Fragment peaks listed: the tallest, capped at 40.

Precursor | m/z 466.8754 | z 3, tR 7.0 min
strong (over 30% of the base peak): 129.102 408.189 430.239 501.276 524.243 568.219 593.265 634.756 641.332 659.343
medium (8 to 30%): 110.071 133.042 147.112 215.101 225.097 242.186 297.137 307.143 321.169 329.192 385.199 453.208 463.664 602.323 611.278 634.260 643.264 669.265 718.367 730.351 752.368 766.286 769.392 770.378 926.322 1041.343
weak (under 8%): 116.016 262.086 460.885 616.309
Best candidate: IKVDC(cam)NTC(cam)TC(cam)K
Confidence: 0.99
PTMs: carbamidomethylation on C5, carbamidomethylation on C8 and carbamidomethylation on C10
Calculated mass: 1397.6101 Da
Backbone bonds with an ion: 8 of 10
Observed mass: 1397.604 Da
Stretches of unproven order: V3-C5
Assignments:
y1 +K	147.112
y2 +C(cam)	307.143
y3 +T	408.189
y4 +C(cam)	568.219
y5 +T	669.265
y10++	643.264
b2 +IK	242.186
b5 +VDC(cam)	616.309
b6 +N	730.351
y1-H2O	129.102
y6-NH3	766.286
y7-NH3++	463.664
y8-NH3	1041.343
y10-H2O++	634.260
y10-NH3++	634.756
imm C(cam)	133.042
Probably mixed in: HSLDASQGTATGPR, charge 3, m/z 466.56; its peaks: b2 225.097, y3 329.192, y4 430.239, b4 453.208, y5 501.276, b5 524.243, y6 602.323, b6 611.278, y7 659.343

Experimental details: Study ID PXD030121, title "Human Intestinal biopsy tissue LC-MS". Taxonomy: Homo sapiens. Protease used: trypsin. These are HCD spectra acquired on Orbitrap Exploris 480.